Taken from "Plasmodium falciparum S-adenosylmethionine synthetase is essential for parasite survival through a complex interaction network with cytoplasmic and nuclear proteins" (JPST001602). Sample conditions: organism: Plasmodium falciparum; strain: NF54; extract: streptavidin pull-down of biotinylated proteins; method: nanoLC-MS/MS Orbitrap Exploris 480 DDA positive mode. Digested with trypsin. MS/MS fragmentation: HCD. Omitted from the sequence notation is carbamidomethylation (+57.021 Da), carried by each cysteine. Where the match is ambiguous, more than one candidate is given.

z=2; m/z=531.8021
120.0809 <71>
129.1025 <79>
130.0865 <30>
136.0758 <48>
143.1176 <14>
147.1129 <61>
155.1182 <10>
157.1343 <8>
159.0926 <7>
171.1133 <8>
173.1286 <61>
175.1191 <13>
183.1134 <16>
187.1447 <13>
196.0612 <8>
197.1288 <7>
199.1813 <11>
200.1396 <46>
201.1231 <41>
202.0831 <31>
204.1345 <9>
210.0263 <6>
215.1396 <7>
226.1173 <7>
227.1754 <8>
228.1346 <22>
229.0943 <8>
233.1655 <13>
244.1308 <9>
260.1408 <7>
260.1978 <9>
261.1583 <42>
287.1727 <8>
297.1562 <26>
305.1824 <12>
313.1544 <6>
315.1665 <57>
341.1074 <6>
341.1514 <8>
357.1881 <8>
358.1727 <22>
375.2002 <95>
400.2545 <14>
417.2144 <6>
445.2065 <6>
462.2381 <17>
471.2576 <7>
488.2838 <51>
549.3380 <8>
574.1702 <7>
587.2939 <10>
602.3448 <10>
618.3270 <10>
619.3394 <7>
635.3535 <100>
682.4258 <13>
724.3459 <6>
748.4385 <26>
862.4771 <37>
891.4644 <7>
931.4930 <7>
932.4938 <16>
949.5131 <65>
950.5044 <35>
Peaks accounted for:
147.1129	y1
261.1583	y2
375.2002	y3
488.2838	y4
635.3535	y5
748.4385	y6
862.4771	y7
949.5131	y8
201.1231	b2
315.1665	b3
129.1025	y1-H2O
130.0865	y1-NH3
244.1308	y2-NH3
357.1881	y3-H2O
358.1727	y3-NH3
471.2576	y4-NH3
618.3270	y5-NH3
931.4930	y8-H2O
932.4938	y8-NH3
183.1134	b2-H2O
297.1562	b3-H2O
173.1286	a2
287.1727	a3
200.1396	int(NI-CO)
202.0831	int(SN)
228.1346	int(NI)
229.0943	int(NN)
462.2381	int(SNIF)
120.0809	F immonium
ID: ISNIFINNK, secure, 99%
Theoretical neutral mass: 1061.5869 Da
Precursor mass error: +2.5 ppm
Bond coverage: 8 of 8
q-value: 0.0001
Residues the ladder does not order: none